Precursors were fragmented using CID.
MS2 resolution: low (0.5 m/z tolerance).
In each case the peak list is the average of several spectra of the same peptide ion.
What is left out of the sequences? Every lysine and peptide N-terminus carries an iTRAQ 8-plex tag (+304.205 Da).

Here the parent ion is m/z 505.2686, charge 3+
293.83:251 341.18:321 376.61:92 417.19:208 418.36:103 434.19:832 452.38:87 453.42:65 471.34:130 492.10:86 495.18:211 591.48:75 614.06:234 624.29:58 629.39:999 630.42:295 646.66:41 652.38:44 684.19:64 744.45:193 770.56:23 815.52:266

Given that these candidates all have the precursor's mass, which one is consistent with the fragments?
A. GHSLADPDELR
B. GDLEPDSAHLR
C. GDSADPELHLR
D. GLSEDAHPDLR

Candidate A. Matched b and y ions per candidate: 8 for A, 1 for B, 1 for C and 1 for D.

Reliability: confident, 99%
Ions assigned:
629.39: y5
434.19: b6-18(2+)
630.42: y5 iso1
815.52: y7
293.83: b3(2+)
614.06: b9(2+)
417.19: y3
744.45: y6
471.34: a2
492.10: b7(2+)
770.56: b5